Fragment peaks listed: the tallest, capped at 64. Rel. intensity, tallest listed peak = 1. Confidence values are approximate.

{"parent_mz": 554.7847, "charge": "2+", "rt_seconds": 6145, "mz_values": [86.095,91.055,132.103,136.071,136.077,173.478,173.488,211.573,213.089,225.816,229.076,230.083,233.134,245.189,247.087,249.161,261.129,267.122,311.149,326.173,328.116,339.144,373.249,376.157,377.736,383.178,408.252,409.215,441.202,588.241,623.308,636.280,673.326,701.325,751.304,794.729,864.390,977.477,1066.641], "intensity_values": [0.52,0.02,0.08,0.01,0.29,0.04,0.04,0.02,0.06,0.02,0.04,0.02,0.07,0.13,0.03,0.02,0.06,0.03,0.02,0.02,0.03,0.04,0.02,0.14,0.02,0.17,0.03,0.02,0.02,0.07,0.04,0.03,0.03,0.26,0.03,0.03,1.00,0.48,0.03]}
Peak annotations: 864.390 is b(7), 977.477 is b(8), 136.077 is Y immonium, 701.325 is b(6), 376.157 is b(3), 245.189 is y(2), 132.103 is y(1), 233.134 is a(2), 588.241 is b(5), 213.089 is int. DP, 261.129 is b(2), 328.116 is int. DPD, 408.252 is y(3), 673.326 is a(6), 326.173 is int. IDP, 441.202 is int. IDPD, 409.215 is b(4)-64
Call: M[Oxidation]IDPDIYLL
Reliability: high, 99%
Elemental formula: C51H81N9O16S; Calculated mass: 1107.5522 Da; Matched intensity: 70%; Bonds covered: 6 of 8; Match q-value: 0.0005; Protein: E3 ubiquitin-protein ligase UBR3 (UBR3, Q6ZT12); Position in protein: 708-716; Protein's organism: Homo sapiens; Stretches of unproven order: M1-I2, P4-D5

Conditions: Taxonomy: Homo sapiens. Recorded for this sample: run type: fraction series; strain: SK-N-MC expressing HLA-A*02:01; material: cells; health: Ewing sarcoma; treatment: untreated; extract: HLA class I peptides (bb7.2 immunoprecipitation); fraction: 1. Sample preparation did not include digestion with a protease. Spectra were acquired on Orbitrap Fusion.